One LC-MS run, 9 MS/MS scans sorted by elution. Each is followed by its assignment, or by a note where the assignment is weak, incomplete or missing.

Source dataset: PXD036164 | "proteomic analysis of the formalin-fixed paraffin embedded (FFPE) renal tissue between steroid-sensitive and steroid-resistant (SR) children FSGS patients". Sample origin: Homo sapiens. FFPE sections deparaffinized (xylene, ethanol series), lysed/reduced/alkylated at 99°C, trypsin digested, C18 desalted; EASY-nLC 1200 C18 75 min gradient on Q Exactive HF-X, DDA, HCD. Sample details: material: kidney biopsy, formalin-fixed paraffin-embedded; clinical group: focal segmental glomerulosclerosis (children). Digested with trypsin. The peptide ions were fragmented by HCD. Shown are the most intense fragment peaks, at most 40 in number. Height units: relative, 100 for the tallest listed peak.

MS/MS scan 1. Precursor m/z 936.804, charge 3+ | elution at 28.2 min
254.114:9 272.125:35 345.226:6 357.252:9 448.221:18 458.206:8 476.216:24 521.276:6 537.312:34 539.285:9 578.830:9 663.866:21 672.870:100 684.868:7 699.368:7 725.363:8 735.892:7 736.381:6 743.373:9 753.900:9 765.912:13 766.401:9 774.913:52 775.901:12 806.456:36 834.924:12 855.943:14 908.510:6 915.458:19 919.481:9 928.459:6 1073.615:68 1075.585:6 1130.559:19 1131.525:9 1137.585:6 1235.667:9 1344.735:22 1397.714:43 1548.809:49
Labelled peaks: y9+ at 1137.585, b8+ at 908.510, precursor-CH4SO+++ at 915.458
Potential peptides:
  LVRPEVDVM(+15.99)C(+57.02)TAFHDNEETFLK(+14.02)K 0.15
  LVRPEVDVM(+15.99)C(+57.02)TAFHDNE(+14.02)ETFLKK 0.05
  LVRPEVDVM(+15.99)C(+57.02)TAFHDNEE(+14.02)TFLKK 0.05
  anything else 0.75
Same sequence; the site is what is uncertain.

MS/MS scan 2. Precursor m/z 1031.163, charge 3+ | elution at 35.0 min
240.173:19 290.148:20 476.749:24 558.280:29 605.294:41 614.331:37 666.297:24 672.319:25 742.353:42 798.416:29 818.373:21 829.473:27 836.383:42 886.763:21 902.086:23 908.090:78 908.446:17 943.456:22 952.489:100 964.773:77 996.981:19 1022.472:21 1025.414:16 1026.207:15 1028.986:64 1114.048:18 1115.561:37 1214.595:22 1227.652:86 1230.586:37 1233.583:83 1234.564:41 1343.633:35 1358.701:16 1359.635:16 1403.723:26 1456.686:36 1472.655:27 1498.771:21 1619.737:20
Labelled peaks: y2+ +DR at 290.148, y5+ +SVE at 605.294, y6+ +H at 742.353, y8+ +PI at 952.489, y8++ at 476.749, y9+ +Y at 1115.561, y9++ at 558.280, y10+ +D at 1230.586, y13++ +YNQ at 818.373, b11+ at 1214.595, b12+ +E at 1343.633, b12++ at 672.319
Potential peptides:
  WTTAPK(+14.02)PTMADELYNQDYPIHSVEDR 0.25
  WTTAPKPTMAD(+14.02)ELYNQDYPIHSVEDR 0.05
  anything else 0.70
Same sequence; the site is what is uncertain.

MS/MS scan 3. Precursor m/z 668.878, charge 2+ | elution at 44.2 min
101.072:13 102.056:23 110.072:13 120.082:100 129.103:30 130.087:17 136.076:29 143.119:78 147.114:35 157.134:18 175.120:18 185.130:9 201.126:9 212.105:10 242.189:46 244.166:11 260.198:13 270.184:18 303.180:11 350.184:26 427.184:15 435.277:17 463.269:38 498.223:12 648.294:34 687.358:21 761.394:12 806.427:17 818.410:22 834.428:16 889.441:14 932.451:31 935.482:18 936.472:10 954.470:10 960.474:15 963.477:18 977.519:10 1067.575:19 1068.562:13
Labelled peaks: y1+ +K at 147.114, y8+ at 954.470, y9+ +L at 1067.575, b2+ +(+57.02)-IV at 270.184, y1-H2O+ at 129.103, y1-NH3+ at 130.087, y8-H2O+ at 936.472, a1+ at 143.119, a2+ at 242.189, immonium E at 102.056, immonium Y at 136.076
Potential peptides:
  (+57.02)-IVLLDSSLEYK 0.35
  anything else 0.65

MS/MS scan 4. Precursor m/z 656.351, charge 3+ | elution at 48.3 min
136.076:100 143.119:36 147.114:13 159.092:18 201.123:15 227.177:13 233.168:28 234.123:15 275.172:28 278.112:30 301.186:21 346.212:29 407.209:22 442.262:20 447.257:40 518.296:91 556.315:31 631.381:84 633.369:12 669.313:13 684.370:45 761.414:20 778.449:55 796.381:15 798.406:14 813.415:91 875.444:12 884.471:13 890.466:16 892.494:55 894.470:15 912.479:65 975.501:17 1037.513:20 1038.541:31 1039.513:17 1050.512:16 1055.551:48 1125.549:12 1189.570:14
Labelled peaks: y1+ +K at 147.114, y3+ +GA at 275.172, y4+ +A at 346.212, y5+ +T at 447.257, y6+ +A at 518.296, y7+ +L at 631.381, y8+ +F at 778.449, y9+ +N at 892.494, y10+ +Y at 1055.551, b4+ at 442.262, b5+ +N at 556.315, b6+ +Q at 684.370, b7+ +E at 813.415, b7++ at 407.209, b8+ +V at 912.479, b10+ +YN at 1189.570, b16++ at 875.444, y2-NH3+ at 201.123, y8-NH3+ at 761.414, y10-NH3+ at 1038.541, b7-NH3+ at 796.381, b8-H2O+ at 894.470, a3+ at 301.186, int YN at 278.112, immonium Y at 136.076
Potential peptides:
  AK(+14.02)DINQEVYNFLATAGAK 0.65
  AKD(+14.02)INQEVYNFLATAGAK 0.20
  anything else 0.15
Same sequence; the site is what is uncertain.

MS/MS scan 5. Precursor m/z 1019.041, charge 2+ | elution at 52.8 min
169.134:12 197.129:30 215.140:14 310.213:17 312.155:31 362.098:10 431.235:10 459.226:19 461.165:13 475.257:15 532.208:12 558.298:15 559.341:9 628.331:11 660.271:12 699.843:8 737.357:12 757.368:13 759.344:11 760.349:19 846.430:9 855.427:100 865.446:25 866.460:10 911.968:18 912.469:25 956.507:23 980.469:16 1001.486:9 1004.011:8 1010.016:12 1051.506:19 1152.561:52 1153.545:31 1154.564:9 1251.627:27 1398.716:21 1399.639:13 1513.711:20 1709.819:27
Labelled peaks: y4+ at 475.257, y6+ +FD at 737.357, y7+ +K at 865.446, y8+ +D at 980.469, y9+ +A at 1051.506, y10+ +T at 1152.561, y11+ +V at 1251.627, y12+ +F at 1398.716, y12++ at 699.843, y13+ +D at 1513.711, y13++ at 757.368, y15+ +PV at 1709.819, y15++ at 855.427, y16++ +L at 911.968, b2+ +IT at 215.140, y15-H2O++ at 846.430, b2-H2O+ at 197.129, b3-H2O+ at 310.213, precursor-H2O++ at 1010.016, int PVD at 312.155, int PVDF at 459.226, int PVDFV at 558.298, y16++ isotope at 912.469
Potential peptides:
  ITLPVDFVTADKFDE(+14.02)NAK 0.45
  ITLPVDFVTADKFDENAK(+14.02) 0.40
  anything else 0.15
Same sequence; the site is what is uncertain.

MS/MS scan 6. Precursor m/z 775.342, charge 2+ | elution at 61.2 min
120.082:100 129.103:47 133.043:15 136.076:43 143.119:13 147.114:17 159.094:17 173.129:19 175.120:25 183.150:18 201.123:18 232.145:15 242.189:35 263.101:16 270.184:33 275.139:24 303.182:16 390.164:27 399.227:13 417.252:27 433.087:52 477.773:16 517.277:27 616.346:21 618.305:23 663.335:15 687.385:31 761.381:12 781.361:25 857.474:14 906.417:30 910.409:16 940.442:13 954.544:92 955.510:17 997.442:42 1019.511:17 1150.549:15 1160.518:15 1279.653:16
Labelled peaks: y1+ +R at 175.120, y3+ +GA at 303.182, y5+ +WE at 618.305, y6+ +Y at 781.361, y7+ +E at 910.409, y8+ +S at 997.442, y9+ +Y at 1160.518, b2+ +(+27.99)-VF at 275.139, b3+ +D at 390.164, immonium F at 120.082, immonium Y at 136.076, immonium W at 159.094
Potential peptides:
  (+27.99)-VFDYSEYWEGAR 0.85
  anything else 0.15
Intensity explained: 36%

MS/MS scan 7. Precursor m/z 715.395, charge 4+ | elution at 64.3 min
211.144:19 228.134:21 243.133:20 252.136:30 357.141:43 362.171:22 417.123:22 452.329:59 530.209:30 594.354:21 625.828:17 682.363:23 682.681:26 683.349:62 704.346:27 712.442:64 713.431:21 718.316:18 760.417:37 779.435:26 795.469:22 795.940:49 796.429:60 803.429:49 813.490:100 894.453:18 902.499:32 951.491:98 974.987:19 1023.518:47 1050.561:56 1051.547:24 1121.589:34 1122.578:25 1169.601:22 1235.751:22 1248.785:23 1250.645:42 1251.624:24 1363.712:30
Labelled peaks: y5+ at 594.354, y7+ +NA at 779.435, y8+ +D at 894.453, y9+ +G at 951.491, y10+ +V at 1050.561, y11+ +A at 1121.589, y12+ +E at 1250.645, y12++ at 625.828, y13+ +I at 1363.712, y13++ at 682.363, y15++ +GV at 760.417, y16++ +A at 795.940, y20++ at 974.987, y21++ +P at 1023.518, y21+++ at 682.681, b4+ at 452.329, b6+ +PY at 712.442, b7+ +T at 813.490, b11+ at 1169.601, y25-H2O++ at 1251.624, b7-H2O+ at 795.469, b16-NH3++ at 796.429, int PL at 211.144, int VAG at 228.134, int IE at 243.133, int PGSD at 357.141, int PYT at 362.171
Potential peptides:
  KPLLPYTPGSDVAGVIEAVGDNASAFK(+14.02)K 0.75
  KPLLPYTPGSDVAGVIEAVGDNASAFKK(+14.02) 0.05
  anything else 0.20
Same sequence; the site is what is uncertain.

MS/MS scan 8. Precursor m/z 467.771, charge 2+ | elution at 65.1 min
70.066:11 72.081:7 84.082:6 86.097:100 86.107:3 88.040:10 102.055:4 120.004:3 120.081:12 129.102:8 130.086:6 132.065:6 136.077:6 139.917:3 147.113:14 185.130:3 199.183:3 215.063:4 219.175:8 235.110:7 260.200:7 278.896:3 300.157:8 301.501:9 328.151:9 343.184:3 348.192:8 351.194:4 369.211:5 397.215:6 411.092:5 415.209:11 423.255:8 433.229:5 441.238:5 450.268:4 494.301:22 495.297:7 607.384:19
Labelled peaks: y1+ +K at 147.113, y2+ +L at 260.200, y3+ +Y at 423.255, y4+ +A at 494.301, y5+ +I at 607.384, b2+ +(+27.99)-AD at 215.063, b3+ +L at 328.151, b4+ +I at 441.238, y1-H2O+ at 129.102, y1-NH3+ at 130.086, a3+ at 300.157, int IA at 185.130, int AY at 235.110, int IAY at 348.192, immonium K-NH3 at 84.082, immonium L/I at 86.097, immonium D at 88.040, immonium Y at 136.077
Potential peptides:
  (+27.99)-ADLIAYLK 0.85
  anything else 0.15
Intensity explained: 68%

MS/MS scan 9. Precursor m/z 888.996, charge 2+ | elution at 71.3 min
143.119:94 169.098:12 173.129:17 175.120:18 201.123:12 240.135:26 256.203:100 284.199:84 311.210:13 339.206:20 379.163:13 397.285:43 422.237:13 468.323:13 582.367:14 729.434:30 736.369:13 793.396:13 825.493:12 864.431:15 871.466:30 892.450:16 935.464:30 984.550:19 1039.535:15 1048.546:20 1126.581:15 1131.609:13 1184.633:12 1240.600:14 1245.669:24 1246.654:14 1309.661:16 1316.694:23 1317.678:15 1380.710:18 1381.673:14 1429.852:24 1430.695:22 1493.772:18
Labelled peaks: y1+ +R at 175.120, y6+ at 736.369, y7+ +Q at 864.431, y8+ +A at 935.464, y9+ +L at 1048.546, y11+ +NF at 1309.661, y12+ +A at 1380.710, y13+ +L at 1493.772, b2+ +(+57.02)-IL at 284.199, b3+ +L at 397.285, b4+ +A at 468.323, b5+ +N at 582.367, b6+ +F at 729.434, y8-CH4SO+ at 871.466, y9-CH4SO+ at 984.550, y11-CH4SO+ at 1245.669, b7-NH3+ at 825.493, a1+ at 143.119, a2+ at 256.203
Potential peptides:
  (+57.02)-ILLANFLAQTEALM(+15.99)R 0.75
  anything else 0.25